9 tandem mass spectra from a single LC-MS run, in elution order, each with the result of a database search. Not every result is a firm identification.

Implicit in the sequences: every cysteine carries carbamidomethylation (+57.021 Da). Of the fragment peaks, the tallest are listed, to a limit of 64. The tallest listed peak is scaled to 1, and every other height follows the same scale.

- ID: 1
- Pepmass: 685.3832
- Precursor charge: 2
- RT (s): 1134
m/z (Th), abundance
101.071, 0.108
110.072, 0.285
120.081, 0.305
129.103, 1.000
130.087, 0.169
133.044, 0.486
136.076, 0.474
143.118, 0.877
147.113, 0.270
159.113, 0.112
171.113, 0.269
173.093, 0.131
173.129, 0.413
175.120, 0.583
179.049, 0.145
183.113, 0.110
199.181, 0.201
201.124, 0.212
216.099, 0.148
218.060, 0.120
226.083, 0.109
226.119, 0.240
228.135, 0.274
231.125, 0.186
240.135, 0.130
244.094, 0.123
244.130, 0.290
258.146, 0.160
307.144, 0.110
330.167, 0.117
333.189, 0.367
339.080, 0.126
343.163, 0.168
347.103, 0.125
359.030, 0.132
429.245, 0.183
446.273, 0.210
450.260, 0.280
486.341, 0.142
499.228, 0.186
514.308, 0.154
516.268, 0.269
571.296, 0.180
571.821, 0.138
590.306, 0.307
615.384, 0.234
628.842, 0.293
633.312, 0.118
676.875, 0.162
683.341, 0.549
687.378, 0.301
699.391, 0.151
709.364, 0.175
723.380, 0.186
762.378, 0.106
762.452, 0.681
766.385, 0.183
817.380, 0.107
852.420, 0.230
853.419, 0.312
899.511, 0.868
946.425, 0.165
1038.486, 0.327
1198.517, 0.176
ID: INDKHFEVIVR, probability 0.99
PTMs: none; Theoretical neutral mass: 1368.7514 Da; Measured neutral mass: 1368.752 Da; Order not shown by the fragments: V8-V10
Marked peaks: imm. H = 110.072 | imm. F = 120.081 | y1 = 175.120 | b2 = 228.135 | b3 = 343.163 | y7^2 = 450.260 | y4 = 486.341 | y8^2 = 514.308 | y9^2 = 571.821 | b5-H2O = 590.306 | y5 = 615.384 | y10^2 = 628.842 | precursor-NH3^2 = 676.875 | y6 = 762.452 | y7 = 899.511

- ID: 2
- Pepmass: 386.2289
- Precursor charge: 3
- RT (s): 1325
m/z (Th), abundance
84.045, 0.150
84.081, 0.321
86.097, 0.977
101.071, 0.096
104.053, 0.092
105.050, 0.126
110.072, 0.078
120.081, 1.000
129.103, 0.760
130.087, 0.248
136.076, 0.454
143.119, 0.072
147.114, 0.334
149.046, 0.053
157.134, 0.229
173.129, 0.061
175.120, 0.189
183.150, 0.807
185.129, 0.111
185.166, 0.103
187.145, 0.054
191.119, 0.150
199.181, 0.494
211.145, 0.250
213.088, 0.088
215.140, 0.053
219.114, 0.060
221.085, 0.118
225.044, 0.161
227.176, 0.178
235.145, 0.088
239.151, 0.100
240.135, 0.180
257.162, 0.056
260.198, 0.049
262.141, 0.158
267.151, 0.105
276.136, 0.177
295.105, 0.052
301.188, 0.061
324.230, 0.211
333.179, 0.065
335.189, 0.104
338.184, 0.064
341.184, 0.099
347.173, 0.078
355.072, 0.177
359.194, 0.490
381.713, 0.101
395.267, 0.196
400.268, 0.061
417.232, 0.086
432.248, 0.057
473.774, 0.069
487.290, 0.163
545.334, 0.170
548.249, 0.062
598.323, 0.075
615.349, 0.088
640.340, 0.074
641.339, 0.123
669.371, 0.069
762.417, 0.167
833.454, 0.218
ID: PILAFQKPDK, probability 0.99
PTMs: none; Theoretical neutral mass: 1155.6652 Da; Measured neutral mass: 1155.665 Da; Order not shown by the fragments: P1-I2
Marked peaks: imm. Q-NH3 = 84.045 | imm. K-NH3 = 84.081 | imm. L/I = 86.097 | imm. Q = 101.071 | imm. F = 120.081 | y1-H2O = 129.103 | y1-NH3 = 130.087 | y1 = 147.114 | internal-LA-CO = 157.134 | a2 = 183.150 | internal-LA = 185.129 | internal-AF-CO = 191.119 | internal-IL-CO = 199.181 | b2 = 211.145 | internal-PD = 213.088 | internal-AF = 219.114 | internal-IL = 227.176 | y4-H2O^2 = 235.145 | internal-QK = 257.162 | y2 = 262.141 | internal-FQ = 276.136 | b3 = 324.230 | y3-H2O = 341.184 | internal-AFQ = 347.173 | y3 = 359.194 | y6^2 = 381.713 | b4 = 395.267 | y7^2 = 417.232 | y8^2 = 473.774 | y4 = 487.290 | y5-NH3 = 598.323 | y5 = 615.349 | y6 = 762.417 | y7 = 833.454

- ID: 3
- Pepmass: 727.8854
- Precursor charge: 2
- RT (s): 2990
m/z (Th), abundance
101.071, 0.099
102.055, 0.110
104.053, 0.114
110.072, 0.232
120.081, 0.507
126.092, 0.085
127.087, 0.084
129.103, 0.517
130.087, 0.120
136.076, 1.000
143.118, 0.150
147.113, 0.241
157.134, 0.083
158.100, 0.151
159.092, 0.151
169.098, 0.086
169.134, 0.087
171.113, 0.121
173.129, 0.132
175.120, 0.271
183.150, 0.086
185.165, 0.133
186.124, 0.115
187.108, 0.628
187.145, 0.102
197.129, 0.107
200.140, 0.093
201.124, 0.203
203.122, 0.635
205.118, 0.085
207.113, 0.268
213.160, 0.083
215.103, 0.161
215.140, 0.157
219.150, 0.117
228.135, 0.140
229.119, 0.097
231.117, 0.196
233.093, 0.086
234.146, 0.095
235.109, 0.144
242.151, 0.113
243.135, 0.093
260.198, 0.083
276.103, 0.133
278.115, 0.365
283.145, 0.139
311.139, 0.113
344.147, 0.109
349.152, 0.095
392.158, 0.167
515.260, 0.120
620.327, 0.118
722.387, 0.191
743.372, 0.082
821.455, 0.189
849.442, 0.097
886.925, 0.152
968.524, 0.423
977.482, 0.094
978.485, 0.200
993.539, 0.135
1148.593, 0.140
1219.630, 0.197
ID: AYNLDIDKYIAR, probability 0.90
PTMs: none; Theoretical neutral mass: 1453.7565 Da; Measured neutral mass: 1453.756 Da; Order not shown by the fragments: A1-Y2, D5-A11
Marked peaks: imm. Y = 136.076 | y1 = 175.120 | a2 = 207.113 | b2 = 235.109 | b3 = 349.152 | y8 = 993.539

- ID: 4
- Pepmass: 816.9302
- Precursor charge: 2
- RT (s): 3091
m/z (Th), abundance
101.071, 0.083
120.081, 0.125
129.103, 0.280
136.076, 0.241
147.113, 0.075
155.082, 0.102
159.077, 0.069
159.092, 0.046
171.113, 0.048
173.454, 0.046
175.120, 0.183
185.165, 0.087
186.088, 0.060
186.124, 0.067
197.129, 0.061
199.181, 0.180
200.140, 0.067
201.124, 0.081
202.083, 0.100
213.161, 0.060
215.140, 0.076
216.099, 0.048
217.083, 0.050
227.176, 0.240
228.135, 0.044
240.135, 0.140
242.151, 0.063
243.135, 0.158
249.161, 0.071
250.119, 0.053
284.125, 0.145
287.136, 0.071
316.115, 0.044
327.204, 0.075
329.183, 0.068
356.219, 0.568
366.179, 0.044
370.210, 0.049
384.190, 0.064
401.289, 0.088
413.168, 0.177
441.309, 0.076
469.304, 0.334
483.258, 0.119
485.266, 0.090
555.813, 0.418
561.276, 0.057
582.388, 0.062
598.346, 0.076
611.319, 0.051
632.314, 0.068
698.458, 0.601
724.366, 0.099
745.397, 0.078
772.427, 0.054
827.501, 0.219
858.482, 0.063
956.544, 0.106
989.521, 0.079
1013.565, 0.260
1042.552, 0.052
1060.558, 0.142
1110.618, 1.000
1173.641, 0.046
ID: AKEMIAMLLAGGQGSR, probability 0.90
PTMs: none; Theoretical neutral mass: 1631.8487 Da; Measured neutral mass: 1631.846 Da; Order not shown by the fragments: A1-K2, G11-S15
Marked peaks: imm. Q = 101.071 | y1 = 175.120 | b2 = 200.140 | b3 = 329.183 | y6 = 561.276 | y7 = 632.314 | y8 = 745.397 | y9 = 858.482 | y10 = 989.521 | y11-H2O = 1042.552 | y11 = 1060.558 | y12 = 1173.641

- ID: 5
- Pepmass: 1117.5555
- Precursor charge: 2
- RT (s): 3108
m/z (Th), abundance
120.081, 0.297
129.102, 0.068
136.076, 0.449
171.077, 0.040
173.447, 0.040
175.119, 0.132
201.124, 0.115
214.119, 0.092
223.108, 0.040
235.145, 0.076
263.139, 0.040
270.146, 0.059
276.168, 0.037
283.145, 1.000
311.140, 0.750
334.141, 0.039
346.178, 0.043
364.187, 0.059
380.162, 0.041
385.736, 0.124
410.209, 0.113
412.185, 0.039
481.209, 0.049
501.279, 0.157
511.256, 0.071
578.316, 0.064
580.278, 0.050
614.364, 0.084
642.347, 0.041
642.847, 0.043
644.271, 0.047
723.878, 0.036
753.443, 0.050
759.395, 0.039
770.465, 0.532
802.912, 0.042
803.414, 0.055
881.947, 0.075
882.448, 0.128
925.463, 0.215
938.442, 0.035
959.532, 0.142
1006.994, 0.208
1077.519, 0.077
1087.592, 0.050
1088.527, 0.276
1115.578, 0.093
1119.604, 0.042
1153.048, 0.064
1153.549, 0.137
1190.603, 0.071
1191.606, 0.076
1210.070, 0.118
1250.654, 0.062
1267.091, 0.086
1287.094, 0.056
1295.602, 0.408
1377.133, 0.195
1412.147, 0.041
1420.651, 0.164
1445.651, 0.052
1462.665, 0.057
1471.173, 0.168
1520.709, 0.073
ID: VNISSANMNIINTDANGASSIK, probability 0.60
Measured neutral mass: 2233.096 Da
Marked peaks: y1-H2O = 129.102 | b2 = 214.119 | y11 = 1077.519 | y12 = 1190.603 | y12+i = 1191.606
Looks chimeric with: FYVTSYGNNEYYSGTSAYQGNVDLRPGTAR (3+, m/z 1117.52): y1 = 175.119 | b2 = 311.140 | b3 = 410.209 | y5 = 501.279 | b4 = 511.256 | y7 = 770.465

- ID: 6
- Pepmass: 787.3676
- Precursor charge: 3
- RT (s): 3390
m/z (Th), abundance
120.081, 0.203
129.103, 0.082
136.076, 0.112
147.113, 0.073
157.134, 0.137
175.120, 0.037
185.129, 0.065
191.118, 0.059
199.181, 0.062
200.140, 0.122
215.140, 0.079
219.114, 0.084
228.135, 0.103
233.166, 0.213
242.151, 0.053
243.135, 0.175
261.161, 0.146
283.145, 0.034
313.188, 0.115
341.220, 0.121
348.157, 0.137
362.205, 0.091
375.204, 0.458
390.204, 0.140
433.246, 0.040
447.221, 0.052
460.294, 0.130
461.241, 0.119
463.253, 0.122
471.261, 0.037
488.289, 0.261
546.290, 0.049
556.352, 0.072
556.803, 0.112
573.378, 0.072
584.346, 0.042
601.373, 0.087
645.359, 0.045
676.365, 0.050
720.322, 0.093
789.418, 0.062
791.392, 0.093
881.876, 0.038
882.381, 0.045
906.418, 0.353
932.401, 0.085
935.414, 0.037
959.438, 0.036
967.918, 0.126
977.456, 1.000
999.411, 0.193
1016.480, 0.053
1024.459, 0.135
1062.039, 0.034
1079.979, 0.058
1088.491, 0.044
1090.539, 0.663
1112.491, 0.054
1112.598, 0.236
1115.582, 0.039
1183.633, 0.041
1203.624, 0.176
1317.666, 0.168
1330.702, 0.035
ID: ALQLATWHNDHDEFMNYVR, probability 0.90
PTMs: none; Theoretical neutral mass: 2359.0804 Da; Measured neutral mass: 2359.081 Da; Order not shown by the fragments: A1-L2, W7-V18
Marked peaks: imm. F = 120.081 | imm. Y = 136.076 | a2 = 157.134 | y1 = 175.120 | b2 = 185.129 | b3 = 313.188 | y13^2 = 881.876 | y13^2+i = 882.381 | y14^2 = 932.401 | y15^2 = 967.918 | y16^2 = 1024.459 | y17-NH3^2 = 1079.979 | y17^2 = 1088.491

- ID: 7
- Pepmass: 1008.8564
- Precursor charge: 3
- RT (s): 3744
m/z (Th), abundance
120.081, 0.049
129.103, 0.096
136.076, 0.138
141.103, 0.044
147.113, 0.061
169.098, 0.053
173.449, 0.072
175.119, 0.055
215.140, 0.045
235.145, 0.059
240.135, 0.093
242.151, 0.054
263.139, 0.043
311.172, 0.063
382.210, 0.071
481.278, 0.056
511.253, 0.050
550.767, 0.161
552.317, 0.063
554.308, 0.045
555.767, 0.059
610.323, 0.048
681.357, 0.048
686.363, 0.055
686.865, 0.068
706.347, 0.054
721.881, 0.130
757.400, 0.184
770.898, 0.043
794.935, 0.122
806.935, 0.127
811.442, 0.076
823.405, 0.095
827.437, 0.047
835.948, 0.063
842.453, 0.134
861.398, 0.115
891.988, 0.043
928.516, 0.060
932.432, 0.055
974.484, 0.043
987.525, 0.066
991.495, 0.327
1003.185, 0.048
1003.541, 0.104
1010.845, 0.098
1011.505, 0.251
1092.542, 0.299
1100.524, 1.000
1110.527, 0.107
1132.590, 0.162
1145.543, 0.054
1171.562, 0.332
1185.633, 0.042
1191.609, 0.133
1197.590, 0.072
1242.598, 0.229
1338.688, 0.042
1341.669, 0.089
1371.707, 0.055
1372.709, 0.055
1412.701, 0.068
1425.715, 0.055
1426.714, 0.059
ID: AILKDEYGIEPAAAAVAVAAPAAGGAAEAEEK, probability 0.90
PTMs: none; Theoretical neutral mass: 3023.5451 Da; Measured neutral mass: 3023.547 Da; Order not shown by the fragments: A1-I9, P11-A13, P21-A22, G24-E31
Marked peaks: y1-H2O = 129.103 | imm. Y = 136.076 | internal-PA-CO = 141.103 | y1 = 147.113 | internal-PA = 169.098 | internal-PAA = 240.135 | internal-AAV = 242.151 | internal-PAAA = 311.172 | internal-PAAAA = 382.210 | internal-PAAAAV = 481.278 | y12^2 = 550.767 | b13^2 = 686.363 | b13^2+i = 686.865 | b14^2 = 721.881 | b15^2 = 757.400 | b16^2 = 806.935 | b17^2 = 842.453 | y9 = 861.398 | b18^2 = 891.988 | y10 = 932.432 | precursor-NH3^3 = 1003.185 | b9 = 1003.541 | y23^2 = 1011.505 | y12 = 1100.524 | b10 = 1132.590 | y13 = 1171.562 | y14 = 1242.598 | y15 = 1341.669 | b13 = 1371.707 | b13+i = 1372.709 | y16 = 1412.701

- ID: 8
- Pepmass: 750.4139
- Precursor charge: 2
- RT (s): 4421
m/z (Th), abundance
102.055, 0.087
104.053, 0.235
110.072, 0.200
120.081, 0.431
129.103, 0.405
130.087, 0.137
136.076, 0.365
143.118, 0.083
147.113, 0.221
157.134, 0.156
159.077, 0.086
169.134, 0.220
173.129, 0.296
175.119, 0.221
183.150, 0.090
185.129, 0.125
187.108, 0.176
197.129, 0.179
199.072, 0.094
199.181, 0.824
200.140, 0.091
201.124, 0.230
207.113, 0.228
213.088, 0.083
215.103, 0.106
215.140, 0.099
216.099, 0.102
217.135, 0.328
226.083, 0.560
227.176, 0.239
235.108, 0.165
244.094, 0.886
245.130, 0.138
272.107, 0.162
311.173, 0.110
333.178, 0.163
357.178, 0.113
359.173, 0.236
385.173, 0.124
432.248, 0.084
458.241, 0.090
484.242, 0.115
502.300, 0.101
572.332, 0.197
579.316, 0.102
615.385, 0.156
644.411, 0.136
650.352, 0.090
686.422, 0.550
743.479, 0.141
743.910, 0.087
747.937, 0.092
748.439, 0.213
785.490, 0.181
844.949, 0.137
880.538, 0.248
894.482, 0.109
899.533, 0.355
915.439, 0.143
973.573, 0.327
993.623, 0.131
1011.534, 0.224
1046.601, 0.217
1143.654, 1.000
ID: ENLPFNVALEVVR, probability 0.99
PTMs: none; Theoretical neutral mass: 1498.8144 Da; Measured neutral mass: 1498.813 Da; Order not shown by the fragments: E1-N2, E10-V12
Marked peaks: a1 = 102.055 | imm. F = 120.081 | y1 = 175.119 | a2 = 216.099 | b2-H2O = 226.083 | b2 = 244.094 | b3 = 357.178 | internal-PFN = 359.173 | internal-PFNV = 458.241 | y4 = 502.300 | y10^2 = 572.332 | y5 = 615.385 | y6 = 686.422 | y7 = 785.490 | y8 = 899.533 | y9 = 1046.601 | y10 = 1143.654

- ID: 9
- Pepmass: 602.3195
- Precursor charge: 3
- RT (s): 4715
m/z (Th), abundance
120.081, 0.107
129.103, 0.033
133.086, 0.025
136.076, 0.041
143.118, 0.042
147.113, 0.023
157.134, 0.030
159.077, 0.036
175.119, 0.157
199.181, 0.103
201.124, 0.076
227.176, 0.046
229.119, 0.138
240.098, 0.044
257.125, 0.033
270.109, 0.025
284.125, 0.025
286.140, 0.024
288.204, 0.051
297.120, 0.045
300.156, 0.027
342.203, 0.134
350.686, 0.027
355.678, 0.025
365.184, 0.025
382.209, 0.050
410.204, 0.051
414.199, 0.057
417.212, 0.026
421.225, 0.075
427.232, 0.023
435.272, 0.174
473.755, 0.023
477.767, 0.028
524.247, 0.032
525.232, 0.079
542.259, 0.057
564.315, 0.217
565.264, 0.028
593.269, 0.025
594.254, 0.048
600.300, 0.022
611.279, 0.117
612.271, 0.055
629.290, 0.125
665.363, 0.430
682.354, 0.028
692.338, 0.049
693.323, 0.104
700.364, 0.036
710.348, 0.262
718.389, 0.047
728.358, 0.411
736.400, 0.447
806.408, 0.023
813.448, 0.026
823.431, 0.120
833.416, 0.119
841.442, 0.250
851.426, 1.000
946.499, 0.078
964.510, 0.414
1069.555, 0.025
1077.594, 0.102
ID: QQGLDSVLLDATEFIR, probability 0.99
PTMs: none; Theoretical neutral mass: 1803.9367 Da; Measured neutral mass: 1803.937 Da; Order not shown by the fragments: G3-L4
Marked peaks: imm. F = 120.081 | y1 = 175.119 | internal-LL-CO = 199.181 | internal-LD-CO = 201.124 | internal-LL = 227.176 | internal-LD = 229.119 | b2-NH3 = 240.098 | b2 = 257.125 | internal-GLD = 286.140 | y2 = 288.204 | b3-NH3 = 297.120 | internal-LDA = 300.156 | internal-LLD = 342.203 | b4-NH3 = 410.204 | internal-QGLD = 414.199 | y7-H2O^2 = 417.212 | b4 = 427.232 | y3 = 435.272 | y8-H2O^2 = 473.755 | b5-H2O = 524.247 | b5-NH3 = 525.232 | b5 = 542.259 | y4 = 564.315 | b6-H2O = 611.279 | b6 = 629.290 | y5 = 665.363 | a7 = 700.364 | b7-H2O = 710.348 | y6-H2O = 718.389 | b7 = 728.358 | y6 = 736.400 | a8 = 813.448 | b8-H2O = 823.431 | y7-H2O = 833.416 | b8 = 841.442 | y7 = 851.426 | y8-H2O = 946.499 | y8 = 964.510 | b10 = 1069.555 | y9 = 1077.594

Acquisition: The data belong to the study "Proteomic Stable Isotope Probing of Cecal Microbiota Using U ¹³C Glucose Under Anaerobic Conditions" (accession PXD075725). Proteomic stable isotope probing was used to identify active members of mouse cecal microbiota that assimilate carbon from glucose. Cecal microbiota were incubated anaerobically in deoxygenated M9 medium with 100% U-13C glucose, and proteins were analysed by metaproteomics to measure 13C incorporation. Peptides were produced with trypsin as the protease. Spectra were acquired by HCD fragmentation; the instrument was Orbitrap Fusion Lumos.